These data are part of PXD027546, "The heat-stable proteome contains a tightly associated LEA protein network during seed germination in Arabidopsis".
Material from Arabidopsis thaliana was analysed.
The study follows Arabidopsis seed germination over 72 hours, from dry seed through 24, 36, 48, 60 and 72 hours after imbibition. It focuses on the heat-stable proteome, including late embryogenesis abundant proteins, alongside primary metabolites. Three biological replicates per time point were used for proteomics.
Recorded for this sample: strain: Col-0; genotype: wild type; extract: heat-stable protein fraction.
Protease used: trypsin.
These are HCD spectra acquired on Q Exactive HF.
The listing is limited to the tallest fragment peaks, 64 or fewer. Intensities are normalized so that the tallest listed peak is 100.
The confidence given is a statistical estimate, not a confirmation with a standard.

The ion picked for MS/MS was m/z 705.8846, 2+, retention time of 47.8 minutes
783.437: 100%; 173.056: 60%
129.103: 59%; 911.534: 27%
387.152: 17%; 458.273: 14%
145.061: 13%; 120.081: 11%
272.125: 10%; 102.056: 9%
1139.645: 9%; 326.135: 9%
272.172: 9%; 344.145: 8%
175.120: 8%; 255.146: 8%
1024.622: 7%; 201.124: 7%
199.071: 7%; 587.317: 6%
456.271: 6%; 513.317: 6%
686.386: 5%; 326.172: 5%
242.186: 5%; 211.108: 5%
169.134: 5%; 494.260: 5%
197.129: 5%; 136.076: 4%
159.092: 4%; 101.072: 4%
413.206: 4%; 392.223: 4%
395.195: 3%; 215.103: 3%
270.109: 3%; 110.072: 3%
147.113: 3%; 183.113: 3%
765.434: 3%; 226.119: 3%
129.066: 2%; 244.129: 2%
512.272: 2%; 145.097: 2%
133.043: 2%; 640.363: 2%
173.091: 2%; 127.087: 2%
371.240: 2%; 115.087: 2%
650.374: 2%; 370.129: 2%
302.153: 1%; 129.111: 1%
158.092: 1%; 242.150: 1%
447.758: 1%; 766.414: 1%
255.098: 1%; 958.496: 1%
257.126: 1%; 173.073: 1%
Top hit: [+43.0058]-EVDIKPVESVPR
Confidence: 90%
PTMs: carbamylation on the N-terminus
Chemical formula: C61H103N17O21
Monoisotopic mass: 1409.7514 Da
Explained intensity: 67%
Bond coverage: 11 of 11
Protein: Oil body-associated protein 1A (OBAP1A, Q9ZVY7)
Location: 227-238
Observed mass: 1409.755 Da
Residues the ladder does not order: none
Ion assignments:
783.437: 100% y7; 173.056: 60% b1
129.103: 59% none; 911.534: 27% y8
387.152: 17% b3; 458.273: 14% y4
145.061: 13% a1; 120.081: 11% none
272.125: 10% b2; 102.056: 9% immonium E
1139.645: 9% y10; 326.135: 9% none
272.172: 9% y2; 344.145: 8% none
175.120: 8% y1; 255.146: 8% y2-NH3
1024.622: 7% y9; 201.124: 7% none
199.071: 7% none; 587.317: 6% y5
456.271: 6% y8^2+; 513.317: 6% none
686.386: 5% y6; 326.172: 5% internal-PVE
242.186: 5% internal-IK; 211.108: 5% none
169.134: 5% internal-PV-CO; 494.260: 5% none
197.129: 5% internal-PV; 136.076: 4% none
159.092: 4% none; 101.072: 4% none
413.206: 4% internal-PVES; 392.223: 4% y7^2+
395.195: 3% none; 215.103: 3% internal-VD
270.109: 3% none; 110.072: 3% none
147.113: 3% none; 183.113: 3% none
765.434: 3% y7-H2O; 226.119: 3% none
129.066: 2% none; 244.129: 2% a2
512.272: 2% internal-PVESV; 145.097: 2% none
133.043: 2% none; 640.363: 2% none
173.091: 2% none; 127.087: 2% none
371.240: 2% y3; 115.087: 2% none
650.374: 2% none; 370.129: 2% none
302.153: 1% none; 129.111: 1% none
158.092: 1% y1-NH3; 242.150: 1% none
447.758: 1% y8-NH3^2+; 766.414: 1% y7-NH3
255.098: 1% none; 958.496: 1% none
257.126: 1% none; 173.073: 1% none